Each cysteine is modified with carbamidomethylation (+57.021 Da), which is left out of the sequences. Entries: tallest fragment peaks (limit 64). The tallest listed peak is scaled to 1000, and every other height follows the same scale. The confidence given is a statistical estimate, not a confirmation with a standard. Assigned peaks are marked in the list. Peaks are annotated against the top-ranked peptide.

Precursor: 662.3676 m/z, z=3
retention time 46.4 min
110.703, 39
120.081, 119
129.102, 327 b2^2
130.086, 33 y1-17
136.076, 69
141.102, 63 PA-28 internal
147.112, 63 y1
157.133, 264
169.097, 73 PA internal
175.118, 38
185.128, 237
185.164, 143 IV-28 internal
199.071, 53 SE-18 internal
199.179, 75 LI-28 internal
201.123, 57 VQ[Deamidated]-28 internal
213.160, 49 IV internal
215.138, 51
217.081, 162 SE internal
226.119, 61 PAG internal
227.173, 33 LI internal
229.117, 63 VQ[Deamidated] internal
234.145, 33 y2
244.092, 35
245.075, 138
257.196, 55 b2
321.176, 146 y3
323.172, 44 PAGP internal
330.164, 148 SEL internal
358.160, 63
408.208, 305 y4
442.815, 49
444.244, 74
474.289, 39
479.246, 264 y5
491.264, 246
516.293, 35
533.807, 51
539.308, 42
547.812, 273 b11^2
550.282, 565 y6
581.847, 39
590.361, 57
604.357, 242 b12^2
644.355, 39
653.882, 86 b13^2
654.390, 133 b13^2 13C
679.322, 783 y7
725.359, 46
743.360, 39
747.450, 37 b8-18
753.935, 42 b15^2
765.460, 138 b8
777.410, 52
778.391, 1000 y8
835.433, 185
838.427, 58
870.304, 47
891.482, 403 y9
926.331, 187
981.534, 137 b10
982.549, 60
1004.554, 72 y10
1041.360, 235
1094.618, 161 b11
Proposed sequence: KKPAGPSVSELIVQ[Deamidated]AASSSK
Conf.: 0.99
Other contenders: none
Mods: deamidation on Q14; Elemental formula: C86H149N23O30; Calculated mass: 1984.0841 Da; Precursor mass error: -1.6 ppm; Intensity explained: 71%; Protein match: Histone H1.1 (H1-1, Q02539); Residues: 36-55; Organism: Homo sapiens; Precursor neutral mass: 1984.081 Da

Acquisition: Sampled organism(s): Homo sapiens. Digestion of the proteins employed trypsin. Fragmented using HCD.